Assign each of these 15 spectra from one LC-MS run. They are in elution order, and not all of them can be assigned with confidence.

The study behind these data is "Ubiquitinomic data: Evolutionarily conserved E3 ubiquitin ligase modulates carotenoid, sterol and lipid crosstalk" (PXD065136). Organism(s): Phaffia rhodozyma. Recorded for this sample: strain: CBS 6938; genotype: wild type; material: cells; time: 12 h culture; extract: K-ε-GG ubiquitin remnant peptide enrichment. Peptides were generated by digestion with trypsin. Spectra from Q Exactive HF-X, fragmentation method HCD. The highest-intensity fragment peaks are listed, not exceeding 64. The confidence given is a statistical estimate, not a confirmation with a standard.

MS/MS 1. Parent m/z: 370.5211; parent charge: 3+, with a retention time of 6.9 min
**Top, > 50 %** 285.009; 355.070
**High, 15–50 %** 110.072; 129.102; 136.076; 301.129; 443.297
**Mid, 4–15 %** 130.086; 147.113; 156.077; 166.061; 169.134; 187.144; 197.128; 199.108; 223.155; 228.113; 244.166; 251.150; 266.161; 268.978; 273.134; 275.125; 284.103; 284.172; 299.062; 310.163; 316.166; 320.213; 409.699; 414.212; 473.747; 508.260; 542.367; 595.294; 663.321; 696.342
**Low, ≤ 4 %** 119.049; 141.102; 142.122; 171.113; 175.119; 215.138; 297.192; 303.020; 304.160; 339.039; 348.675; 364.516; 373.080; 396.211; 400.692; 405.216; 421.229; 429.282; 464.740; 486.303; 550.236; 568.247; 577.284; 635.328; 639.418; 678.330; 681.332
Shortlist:
1) YHLTSSHHK: 99%
Precursor mass error: +0.1 ppm | Cleavages seen: 8 of 8 | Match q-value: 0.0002 | Order not fixed by the main ion series: none
Interpreted peaks: Imm-Y (136.076); Imm-H (110.072); b2+ (301.129); y1-H2O+ (129.102); y8+++ (316.166); y6+ (696.342); y2+ (284.172); y5+ (595.294); y2-H2O+ (266.161); a2+ (273.134); y1+ (147.113); y1-NH3+ (130.086); b3+ (414.212); y4+ (508.260); y8++ (473.747); y3+ (421.229); y7++ (405.216); y6++ (348.675); y6-H2O+ (678.330); y5-H2O+ (577.284); y7-H2O++ (396.211); y8-H2O++ (464.740); precursor-H2O+++ (364.516)

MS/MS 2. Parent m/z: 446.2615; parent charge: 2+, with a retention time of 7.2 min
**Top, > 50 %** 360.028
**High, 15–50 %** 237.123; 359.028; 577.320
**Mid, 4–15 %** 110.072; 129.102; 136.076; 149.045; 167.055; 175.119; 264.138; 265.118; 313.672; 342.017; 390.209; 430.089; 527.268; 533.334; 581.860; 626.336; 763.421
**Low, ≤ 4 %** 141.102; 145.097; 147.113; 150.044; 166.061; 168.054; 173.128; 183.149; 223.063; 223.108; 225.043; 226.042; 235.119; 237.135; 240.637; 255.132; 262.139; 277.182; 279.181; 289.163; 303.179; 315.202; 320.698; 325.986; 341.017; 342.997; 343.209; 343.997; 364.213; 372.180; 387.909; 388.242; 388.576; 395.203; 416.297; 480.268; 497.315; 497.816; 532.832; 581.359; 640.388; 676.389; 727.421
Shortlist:
1) KSVPHAPR: 90%
Precursor mass error: -0.2 ppm | Cleavages seen: 6 of 7 | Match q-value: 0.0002 | Order not fixed by the main ion series: A6-P7
Interpreted peaks: y5+ (577.320); y1+ (175.119); y7+ (763.421); Imm-H (110.072); y5++ (289.163); y6+ (676.389); y4+ (480.268); b3+ (315.202); y3+ (343.209); y4++ (240.637)

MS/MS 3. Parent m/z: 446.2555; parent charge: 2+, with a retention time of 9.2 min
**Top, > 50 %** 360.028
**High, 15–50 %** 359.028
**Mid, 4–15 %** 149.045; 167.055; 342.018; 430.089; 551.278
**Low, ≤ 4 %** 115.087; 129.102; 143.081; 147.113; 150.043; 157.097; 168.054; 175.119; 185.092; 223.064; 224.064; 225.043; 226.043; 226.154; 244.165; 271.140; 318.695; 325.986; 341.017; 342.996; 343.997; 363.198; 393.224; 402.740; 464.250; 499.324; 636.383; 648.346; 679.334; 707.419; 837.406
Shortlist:
1) SPAHAIAPK: 90%
Precursor mass error: -1.1 ppm | Cleavages seen: 6 of 8 | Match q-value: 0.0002 | Order not fixed by the main ion series: A5-A7
Interpreted peaks: y2+ (244.165); y1-H2O+ (129.102); y8++ (402.740); a2+ (157.097); y7+ (707.419); b7+ (648.346); y6+ (636.383); y6++ (318.695); b2+ (185.092); y1+ (147.113); y5+ (499.324); y2-H2O+ (226.154)

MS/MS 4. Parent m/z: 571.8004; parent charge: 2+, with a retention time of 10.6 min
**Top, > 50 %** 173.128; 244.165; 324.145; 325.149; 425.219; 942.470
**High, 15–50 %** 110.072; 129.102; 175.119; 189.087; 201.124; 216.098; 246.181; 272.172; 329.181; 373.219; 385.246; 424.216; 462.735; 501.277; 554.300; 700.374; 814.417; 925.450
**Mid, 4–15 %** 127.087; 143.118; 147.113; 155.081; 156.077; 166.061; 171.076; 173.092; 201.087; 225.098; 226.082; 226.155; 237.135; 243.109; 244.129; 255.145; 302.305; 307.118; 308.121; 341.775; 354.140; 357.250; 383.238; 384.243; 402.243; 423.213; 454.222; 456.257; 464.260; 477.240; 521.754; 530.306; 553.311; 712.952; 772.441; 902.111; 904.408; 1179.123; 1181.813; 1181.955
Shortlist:
1) TVQNQAQTPR: 99%
Precursor mass error: +2.0 ppm | Cleavages seen: 7 of 9 | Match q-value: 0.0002 | Order not fixed by the main ion series: T1-V2, Q5-A6
Interpreted peaks: a2+ (173.128); y8+ (942.470); y7+ (814.417); y8-H2O++ (462.735); y2+ (272.172); b2+ (201.124); y5-H2O+ (554.300); y3+ (373.219); y1+ (175.119); y6+ (700.374); b3+ (329.181); y8-NH3+ (925.450); y4+ (501.277); int. QN (243.109); y2-NH3+ (255.145)

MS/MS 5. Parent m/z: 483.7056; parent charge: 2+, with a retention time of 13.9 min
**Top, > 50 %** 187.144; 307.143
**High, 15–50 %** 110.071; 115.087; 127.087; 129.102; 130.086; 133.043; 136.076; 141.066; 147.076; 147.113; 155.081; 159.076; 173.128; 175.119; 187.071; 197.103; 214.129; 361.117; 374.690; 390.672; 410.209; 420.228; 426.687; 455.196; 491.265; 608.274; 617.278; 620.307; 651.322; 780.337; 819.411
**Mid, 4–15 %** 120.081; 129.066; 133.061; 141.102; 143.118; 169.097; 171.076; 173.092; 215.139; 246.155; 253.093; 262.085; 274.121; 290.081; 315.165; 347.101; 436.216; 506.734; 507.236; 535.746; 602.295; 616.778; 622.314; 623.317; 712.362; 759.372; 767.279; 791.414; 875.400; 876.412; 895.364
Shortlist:
1) ADC(cam)EAIC(cam)K: 99%
Precursor mass error: +2.1 ppm | Cleavages seen: 7 of 7 | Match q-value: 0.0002 | Order not fixed by the main ion series: none
Interpreted peaks: y2+ (307.143); y4+ (491.265); y5+ (620.307); Imm-C(cam) (133.043); a2+ (159.076); y6+ (780.337); y1-H2O+ (129.102); b2+ (187.071); int. C(cam)EA (361.117); y1+ (147.113); y3+ (420.228); y1-NH3+ (130.086); y6++ (390.672); y7+ (895.364); y5-H2O+ (602.295); b3+ (347.101)

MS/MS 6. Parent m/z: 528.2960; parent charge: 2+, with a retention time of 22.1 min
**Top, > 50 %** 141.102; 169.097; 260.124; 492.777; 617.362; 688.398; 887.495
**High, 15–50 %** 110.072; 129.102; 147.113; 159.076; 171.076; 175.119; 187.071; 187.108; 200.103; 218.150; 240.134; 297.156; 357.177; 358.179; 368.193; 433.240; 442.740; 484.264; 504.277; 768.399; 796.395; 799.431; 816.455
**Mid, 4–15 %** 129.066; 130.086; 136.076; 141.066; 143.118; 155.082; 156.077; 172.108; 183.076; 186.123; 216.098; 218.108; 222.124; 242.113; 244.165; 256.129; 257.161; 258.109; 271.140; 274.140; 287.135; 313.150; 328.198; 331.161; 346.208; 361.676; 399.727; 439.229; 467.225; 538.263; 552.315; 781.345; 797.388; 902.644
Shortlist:
1) APAQALASQAK: 99%
Precursor mass error: +0.3 ppm | Cleavages seen: 10 of 10 | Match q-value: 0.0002 | Order not fixed by the main ion series: none
Interpreted peaks: b2+ (169.097); a2+ (141.102); y7+ (688.398); y10++ (492.777); y9+ (887.495); y6+ (617.362); int. PAQ (297.156); y5+ (504.277); y8+ (816.455); b4+ (368.193); y1-H2O+ (129.102); b3+ (240.134); y4+ (433.240); y8-NH3+ (799.431); y1+ (147.113); y10-NH3++ (484.264); y2+ (218.150); int. AQ (200.103); int. AS (159.076); int. AQA (271.140); y1-NH3+ (130.086); b3-H2O+ (222.124); int. AS-H2O (141.066); y3+ (346.208); b5+ (439.229); b6+ (552.315); y8-H2O++ (399.727); int. AQ-CO (172.108); y3-H2O+ (328.198); int. ASQ (287.135); int. SQ (216.098)

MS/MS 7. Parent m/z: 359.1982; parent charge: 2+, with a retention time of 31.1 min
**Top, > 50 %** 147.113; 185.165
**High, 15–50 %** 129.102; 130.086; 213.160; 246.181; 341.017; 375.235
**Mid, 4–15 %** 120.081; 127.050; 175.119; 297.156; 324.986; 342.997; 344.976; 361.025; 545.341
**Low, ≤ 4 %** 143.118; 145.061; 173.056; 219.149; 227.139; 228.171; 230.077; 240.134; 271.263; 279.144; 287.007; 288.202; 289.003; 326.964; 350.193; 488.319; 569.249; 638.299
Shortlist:
1) GDGLSLR: 90%
Precursor mass error: +0.2 ppm | Cleavages seen: 5 of 6 | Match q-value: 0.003 | Order not fixed by the main ion series: G1-D2
Interpreted peaks: y3+ (375.235); y5+ (545.341); y1+ (175.119); b2+ (173.056); a2+ (145.061); y4+ (488.319); y2+ (288.202); precursor-H2O++ (350.193); b3+ (230.077)

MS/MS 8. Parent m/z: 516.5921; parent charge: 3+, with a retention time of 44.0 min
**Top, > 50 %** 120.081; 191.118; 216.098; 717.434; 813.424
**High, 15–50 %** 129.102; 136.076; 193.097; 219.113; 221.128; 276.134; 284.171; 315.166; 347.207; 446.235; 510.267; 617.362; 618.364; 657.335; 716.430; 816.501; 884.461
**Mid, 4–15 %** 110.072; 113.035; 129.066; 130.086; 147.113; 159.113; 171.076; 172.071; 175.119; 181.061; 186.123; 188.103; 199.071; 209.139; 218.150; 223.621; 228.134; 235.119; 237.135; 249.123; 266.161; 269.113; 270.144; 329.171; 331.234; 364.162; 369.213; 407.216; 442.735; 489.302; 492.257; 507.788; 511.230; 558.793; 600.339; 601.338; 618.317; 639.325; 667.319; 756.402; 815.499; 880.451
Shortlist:
1) GYNPHVYVTAPSSR: 90%
Precursor mass error: +1.1 ppm | Cleavages seen: 5 of 13 | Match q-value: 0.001 | Order not fixed by the main ion series: G1-P4, H5-V6, Y7-V8, T9-A10, P11-S13
Interpreted peaks: y4+ (446.235); Imm-Y (136.076); a2+ (193.097); y4++ (223.621); Imm-H (110.072); y8+ (880.451); y1+ (175.119); y6+ (618.317); y10++ (558.793)
Another precursor seems to contribute: TNVVQSALAK (2+, m/z 515.80): y1+ (147.113); b2+ (216.098); y2+ (218.150); b3+ (315.166); y3+ (331.234); y5+ (489.302); y6+ (617.362); y7+ (716.430); y8+ (815.499)

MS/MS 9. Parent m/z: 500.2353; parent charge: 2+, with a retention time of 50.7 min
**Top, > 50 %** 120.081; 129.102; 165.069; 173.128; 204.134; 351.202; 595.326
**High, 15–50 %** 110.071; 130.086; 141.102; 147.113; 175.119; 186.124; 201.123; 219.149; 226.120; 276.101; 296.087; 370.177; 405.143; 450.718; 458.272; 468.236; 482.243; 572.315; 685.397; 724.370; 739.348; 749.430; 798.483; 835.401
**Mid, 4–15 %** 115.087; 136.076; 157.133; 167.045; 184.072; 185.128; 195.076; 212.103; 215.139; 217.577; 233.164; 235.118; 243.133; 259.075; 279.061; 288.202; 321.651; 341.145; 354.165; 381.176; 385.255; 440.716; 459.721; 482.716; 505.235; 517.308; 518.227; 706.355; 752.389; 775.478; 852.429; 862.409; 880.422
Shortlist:
1) M(ox)QELMFGK: 99%
Precursor mass error: -0.5 ppm | Cleavages seen: 7 of 7 | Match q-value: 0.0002 | Order not fixed by the main ion series: none
Interpreted peaks: y3+ (351.202); y2+ (204.134); Imm-F (120.081); y1-H2O+ (129.102); y5+ (595.326); y6+ (724.370); y4+ (482.243); y1+ (147.113); precursor-CH4SO++ (468.236); y7-NH3+ (835.401); b2+ (276.101); y1-NH3+ (130.086); b3+ (405.143); y2-H2O+ (186.124); b2-CH4SO+ (212.103); b2-NH3+ (259.075); int. EL (243.133); y6-H2O+ (706.355); b4+ (518.227); b3-CH4SO+ (341.145); y7+ (852.429); int. EL-CO (215.139)

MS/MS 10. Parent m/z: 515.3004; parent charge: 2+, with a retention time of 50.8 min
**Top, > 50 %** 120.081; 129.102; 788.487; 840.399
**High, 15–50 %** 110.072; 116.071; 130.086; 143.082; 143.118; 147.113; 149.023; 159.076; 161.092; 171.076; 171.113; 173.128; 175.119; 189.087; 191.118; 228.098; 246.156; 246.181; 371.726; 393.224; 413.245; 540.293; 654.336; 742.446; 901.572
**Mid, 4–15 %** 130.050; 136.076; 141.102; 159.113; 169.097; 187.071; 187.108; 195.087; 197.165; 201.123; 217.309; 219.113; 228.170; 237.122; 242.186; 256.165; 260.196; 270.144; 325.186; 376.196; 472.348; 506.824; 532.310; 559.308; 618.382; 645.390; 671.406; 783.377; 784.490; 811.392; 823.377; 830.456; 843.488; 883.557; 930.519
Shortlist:
1) VSTPLNLASK: 99%
Precursor mass error: -0.4 ppm | Cleavages seen: 6 of 9 | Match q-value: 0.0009 | Order not fixed by the main ion series: N6-S9
Interpreted peaks: y1-H2O+ (129.102); y1+ (147.113); y7+ (742.446); y7++ (371.726); y1-NH3+ (130.086); y8-H2O++ (413.245); b2+ (187.108); y5+ (532.310); a2+ (159.113); b3-H2O+ (270.144); y8+ (843.488); y9+ (930.519); b2-H2O+ (169.097); y6+ (645.390)
Another precursor seems to contribute: STGENFFAR (2+, m/z 514.74): y1+ (175.119); b2+ (189.087); y2+ (246.156); y3+ (393.224); y4+ (540.293); y5+ (654.336); y6+ (783.377); y7+ (840.399)

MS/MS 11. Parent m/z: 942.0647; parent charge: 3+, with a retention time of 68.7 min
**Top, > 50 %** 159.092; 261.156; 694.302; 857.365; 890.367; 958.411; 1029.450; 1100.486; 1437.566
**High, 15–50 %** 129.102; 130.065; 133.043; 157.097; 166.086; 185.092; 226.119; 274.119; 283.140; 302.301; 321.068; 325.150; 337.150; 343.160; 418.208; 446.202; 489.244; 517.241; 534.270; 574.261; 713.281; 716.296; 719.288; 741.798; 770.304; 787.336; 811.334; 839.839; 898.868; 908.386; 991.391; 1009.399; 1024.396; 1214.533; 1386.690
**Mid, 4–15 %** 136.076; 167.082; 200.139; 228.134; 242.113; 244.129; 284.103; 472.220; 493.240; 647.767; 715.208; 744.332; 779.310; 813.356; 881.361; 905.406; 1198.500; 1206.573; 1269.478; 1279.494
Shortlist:
1) GPQYAGSTSC(cam)PSGSSWNAATYC(cam)C(cam)INK: 99%
Precursor mass error: +1.3 ppm | Cleavages seen: 14 of 25 | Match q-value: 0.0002 | Order not fixed by the main ion series: G1-Q3, S7-C10, P11-S14, S15-W16, C23-I24, N25-K26
Interpreted peaks: y8+ (1029.450); y7+ (958.411); Imm-W (159.092); y5+ (694.302); y6+ (857.365); y2+ (261.156); y9+ (1100.486); b5+ (517.241); y10+ (1214.533); y4+ (534.270); int. PQ (226.119); b3+ (283.140); y16++ (908.386); int. PS-CO (157.097); y1-H2O+ (129.102); b6+ (574.261); a4+ (418.208); int. PS (185.092); b10+ (1009.399); int. SW (274.119); b4+ (446.202); b10-H2O+ (991.391); a5+ (489.244); Imm-C(cam) (133.043); int. C(cam)C(cam) (321.068); int. IN (228.134); int. PS-H2O (167.082); int. IN-CO (200.139); y12++ (744.332); Imm-Y (136.076); int. PSG (242.113); y2-NH3+ (244.129)

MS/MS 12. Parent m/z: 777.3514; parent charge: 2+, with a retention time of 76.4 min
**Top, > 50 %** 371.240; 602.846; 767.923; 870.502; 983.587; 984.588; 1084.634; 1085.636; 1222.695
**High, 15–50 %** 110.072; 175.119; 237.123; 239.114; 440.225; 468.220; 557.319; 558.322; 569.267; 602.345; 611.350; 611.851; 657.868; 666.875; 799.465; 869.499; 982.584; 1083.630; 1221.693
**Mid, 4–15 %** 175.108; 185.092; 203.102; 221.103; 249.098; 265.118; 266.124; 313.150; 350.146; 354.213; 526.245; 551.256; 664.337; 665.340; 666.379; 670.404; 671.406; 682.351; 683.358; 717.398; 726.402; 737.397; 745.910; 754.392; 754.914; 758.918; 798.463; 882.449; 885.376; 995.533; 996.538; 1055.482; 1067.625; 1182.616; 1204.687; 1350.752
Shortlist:
1) TYSFGLDSGC(cam)VYGK: 60%
Interpreted peaks: a2+ (237.123); b2+ (265.118); y10+ (1055.482); y8+ (885.376)

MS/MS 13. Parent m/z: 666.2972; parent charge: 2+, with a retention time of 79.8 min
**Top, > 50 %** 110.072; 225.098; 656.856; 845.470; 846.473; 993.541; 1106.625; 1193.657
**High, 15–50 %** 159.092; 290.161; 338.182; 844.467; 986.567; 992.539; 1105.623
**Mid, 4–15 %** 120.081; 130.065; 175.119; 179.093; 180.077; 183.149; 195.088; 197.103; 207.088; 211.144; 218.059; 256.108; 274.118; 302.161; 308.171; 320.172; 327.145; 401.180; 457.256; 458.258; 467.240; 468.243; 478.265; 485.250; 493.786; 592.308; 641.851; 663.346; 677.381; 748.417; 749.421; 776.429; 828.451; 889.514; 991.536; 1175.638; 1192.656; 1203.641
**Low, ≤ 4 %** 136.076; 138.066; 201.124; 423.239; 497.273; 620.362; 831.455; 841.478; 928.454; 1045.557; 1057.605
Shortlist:
1) GC(cam)WNTSFNFAK: 60%
Interpreted peaks: Imm-W (159.092); Imm-F (120.081); b2+ (218.059); y2-NH3+ (201.124); y8+ (928.454)
Another precursor seems to contribute: HSIFPAGPSFIR (2+, m/z 664.86): y1+ (175.119); b2+ (225.098); b3+ (338.182); b4+ (485.250); y8+ (844.467); y9+ (991.536)

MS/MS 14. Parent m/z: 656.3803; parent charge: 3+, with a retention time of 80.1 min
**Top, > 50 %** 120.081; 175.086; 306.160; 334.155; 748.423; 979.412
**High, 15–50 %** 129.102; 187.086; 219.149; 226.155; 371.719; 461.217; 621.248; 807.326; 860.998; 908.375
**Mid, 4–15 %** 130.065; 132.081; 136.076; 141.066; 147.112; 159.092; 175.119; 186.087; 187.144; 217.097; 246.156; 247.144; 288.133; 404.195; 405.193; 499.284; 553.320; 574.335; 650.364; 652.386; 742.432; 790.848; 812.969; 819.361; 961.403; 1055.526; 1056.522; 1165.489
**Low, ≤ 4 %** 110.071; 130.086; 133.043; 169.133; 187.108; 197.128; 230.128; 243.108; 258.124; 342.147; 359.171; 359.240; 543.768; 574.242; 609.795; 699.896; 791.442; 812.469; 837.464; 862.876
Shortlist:
1) FVPKPVMVIVDVRPTGGR: 90%
Precursor mass error: +0.2 ppm | Cleavages seen: 7 of 17 | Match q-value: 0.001 | Order not fixed by the main ion series: F1-V2, M7-D11, V12-G17
Interpreted peaks: y14++ (748.423); Imm-F (120.081); y7++ (371.719); y16++ (860.998); a2+ (219.149); y7+ (742.432); y12++ (650.364); y16+++ (574.335); y1+ (175.119); b2+ (247.144); y15++ isotope (812.969); y13++ (699.896); y15++ (812.469)
Another precursor seems to contribute: GGAGSGGGSC(cam)YGC(cam)GQVGHLAR (3+, m/z 655.62): b3+ (186.087); b4+ (243.108); y2+ (246.156); y3+ (359.240); y5+ (553.320); y6+ (652.386); y8+ (837.464)

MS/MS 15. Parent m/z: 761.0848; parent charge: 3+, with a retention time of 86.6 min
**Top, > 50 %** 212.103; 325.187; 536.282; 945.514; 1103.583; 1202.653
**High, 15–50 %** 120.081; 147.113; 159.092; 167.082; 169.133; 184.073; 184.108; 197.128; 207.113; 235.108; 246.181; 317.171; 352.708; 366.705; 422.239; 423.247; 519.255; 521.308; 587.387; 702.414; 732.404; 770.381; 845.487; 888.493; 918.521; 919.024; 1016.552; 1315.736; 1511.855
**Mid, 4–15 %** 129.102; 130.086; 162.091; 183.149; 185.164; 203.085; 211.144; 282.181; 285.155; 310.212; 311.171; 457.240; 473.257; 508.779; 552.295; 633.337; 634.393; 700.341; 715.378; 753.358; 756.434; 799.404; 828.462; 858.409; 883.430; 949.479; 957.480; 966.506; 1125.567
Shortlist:
1) FSPNPLNPVIVSAGWDK(gg)VVK: 99%
Precursor mass error: +2.6 ppm | Cleavages seen: 13 of 19 | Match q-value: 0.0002 | Order not fixed by the main ion series: F1-S2, P3-N4, P5-N7, P8-V9, K17-V18
Interpreted peaks: y7+ (945.514); y9+ (1103.583); int. PN (212.103); int. PNPLN (536.282); y10+ (1202.653); int. NPL (325.187); y8+ (1016.552); a2+ (207.113); y11+ (1315.736); Imm-F (120.081); y5+ (702.414); y1+ (147.113); y6+ (888.493); y13+ (1511.855); b2+ (235.108); y4+ (587.387); y16++ isotope (919.024); int. PV-CO (169.133); b7+ (770.381); int. PN-CO (184.108); y16++ (918.521); int. PNPL (422.239); int. PLNPV (521.308); Imm-W (159.092); int. PV (197.128); y2+ (246.181); y9++ (552.295); int. PVI (310.212); int. PLNPVI (634.393); b7-NH3+ (753.358); y1-NH3+ (130.086); int. PL (211.144); y13++ (756.434); y1-H2O+ (129.102); b9+ (966.506); y8++ (508.779); int. NPV (311.171); y7++ (473.257); int. PNPLNP (633.337); b9-NH3+ (949.479); int. DK(gg)V (457.240); int. PL-CO (183.149)